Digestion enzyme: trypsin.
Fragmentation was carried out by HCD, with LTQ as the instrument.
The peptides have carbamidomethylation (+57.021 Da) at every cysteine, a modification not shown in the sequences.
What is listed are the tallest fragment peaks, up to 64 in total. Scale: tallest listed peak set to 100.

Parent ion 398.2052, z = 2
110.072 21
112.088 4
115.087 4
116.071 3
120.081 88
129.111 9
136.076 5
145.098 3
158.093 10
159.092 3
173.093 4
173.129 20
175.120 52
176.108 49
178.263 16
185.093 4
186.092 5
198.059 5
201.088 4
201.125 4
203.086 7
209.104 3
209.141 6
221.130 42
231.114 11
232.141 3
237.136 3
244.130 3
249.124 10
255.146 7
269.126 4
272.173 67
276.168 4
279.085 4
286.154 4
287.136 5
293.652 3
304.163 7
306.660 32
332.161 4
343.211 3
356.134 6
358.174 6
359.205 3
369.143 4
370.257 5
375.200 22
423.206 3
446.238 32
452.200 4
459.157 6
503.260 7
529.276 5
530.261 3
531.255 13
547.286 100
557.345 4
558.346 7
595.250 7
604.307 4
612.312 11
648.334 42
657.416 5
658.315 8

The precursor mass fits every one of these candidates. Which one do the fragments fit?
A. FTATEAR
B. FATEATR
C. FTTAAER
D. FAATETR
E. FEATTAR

It is C, FTTAAER. Matches (b and y ions) = 5 for A, 3 for B, 7 for C, 3 for D and 2 for E.

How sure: 99%
Peak identities: 175.12 y1, 304.16 y2, 375.20 y3, 446.24 y4, 547.29 y5, 648.33 y6, 249.12 b2, 158.09 y1-NH3, 286.15 y2-H2O, 287.14 y2-NH3, 358.17 y3-NH3, 529.28 y5-H2O, 530.26 y5-NH3, 231.11 b2-H2O, 332.16 b3-H2O, 221.13 a2, 145.10 internal TA-CO, 173.09 internal TA, 201.09 internal AE, 244.13 internal TAA, 112.09 imm. R-NH3, 120.08 imm. F